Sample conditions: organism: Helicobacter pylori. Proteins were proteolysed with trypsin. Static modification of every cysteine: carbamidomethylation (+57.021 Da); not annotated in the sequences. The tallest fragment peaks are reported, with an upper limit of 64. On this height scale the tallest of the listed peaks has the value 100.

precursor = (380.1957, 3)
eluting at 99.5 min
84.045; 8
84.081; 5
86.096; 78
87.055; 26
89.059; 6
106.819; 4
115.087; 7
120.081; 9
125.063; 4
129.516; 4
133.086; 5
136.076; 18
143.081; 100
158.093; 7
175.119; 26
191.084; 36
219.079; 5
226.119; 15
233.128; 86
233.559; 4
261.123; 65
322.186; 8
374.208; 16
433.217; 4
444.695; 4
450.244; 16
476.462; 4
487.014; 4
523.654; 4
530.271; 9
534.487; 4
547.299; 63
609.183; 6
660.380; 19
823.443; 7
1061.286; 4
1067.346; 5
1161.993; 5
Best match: SMPYLPQFR 0.99
Modified residues: none
Calculated monoisotopic mass: 1137.5641 Da
Matched intensity: 71%
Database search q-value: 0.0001
Precursor neutral mass: 1137.565 Da
Peak labels: 84.045 [Q-NH3 immonium], 86.096 [L/I immonium], 120.081 [F immonium], 136.076 [Y immonium], 158.093 [y1-NH3], 175.119 [y1], 191.084 [a2], 219.079 [b2], 226.119 [internal PQ], 233.128 [internal PY-CO], 261.123 [internal PY], 322.186 [y2], 374.208 [internal PYL], 433.217 [y3-NH3], 450.244 [y3], 530.271 [y4-NH3], 547.299 [y4], 660.380 [y5], 823.443 [y6]